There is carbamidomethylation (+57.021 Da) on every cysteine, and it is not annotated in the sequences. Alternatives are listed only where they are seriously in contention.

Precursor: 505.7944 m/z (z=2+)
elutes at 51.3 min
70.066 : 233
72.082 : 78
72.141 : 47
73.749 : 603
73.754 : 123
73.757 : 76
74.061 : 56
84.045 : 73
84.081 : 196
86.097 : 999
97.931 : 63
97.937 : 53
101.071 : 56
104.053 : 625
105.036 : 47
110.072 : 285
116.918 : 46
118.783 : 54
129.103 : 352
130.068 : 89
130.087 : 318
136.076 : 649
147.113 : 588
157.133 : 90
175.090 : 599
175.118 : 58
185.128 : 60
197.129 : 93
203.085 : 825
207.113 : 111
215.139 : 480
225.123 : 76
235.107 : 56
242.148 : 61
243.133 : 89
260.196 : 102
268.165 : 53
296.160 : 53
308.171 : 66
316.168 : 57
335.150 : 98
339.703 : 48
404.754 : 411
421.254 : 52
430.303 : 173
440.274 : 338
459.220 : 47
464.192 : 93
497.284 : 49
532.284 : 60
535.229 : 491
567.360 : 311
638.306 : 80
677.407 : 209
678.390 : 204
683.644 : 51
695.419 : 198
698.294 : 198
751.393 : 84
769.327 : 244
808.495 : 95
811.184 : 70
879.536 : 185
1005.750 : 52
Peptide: MAIQHGLIK [secure, 99%]
Formula: C45H79N13O11S; Monoisotopic mass: 1009.5743 Da; Precursor error: -0.0 ppm; Share of listed intensity explained: 61%; Backbone bonds with an ion: 8 of 8; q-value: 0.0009; Taxon: Nematostella vectensis
Explained peaks: y1 (147.113); y2 (260.196); y4 (430.303); y5 (567.360); y6 (695.419); y7 (808.495); y7^2+ (404.754); y8 (879.536); y8^2+ (440.274); b2 (203.085); b3 (316.168); b6 (638.306); b7 (751.393); y1-18 (129.103); y1-17 (130.087); y6-17 (678.390); y6-17^2+ (339.703); a2 (175.090); precursor-17^2+ (497.284); AI-28 internal (157.133); AI internal (185.128); IQ internal (242.148); HGL internal (308.171); HGLI internal (421.254); Q-17 immonium (84.045); K-17 immonium (84.081); L/I immonium (86.097); Q immonium (101.071); M immonium (104.053); H immonium (110.072)

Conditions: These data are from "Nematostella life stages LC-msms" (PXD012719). This sample is of Nematostella vectensis origin. Proteins were cut into peptides with trypsin. The measurements used Q Exactive as the mass spectrometer and HCD for fragmentation.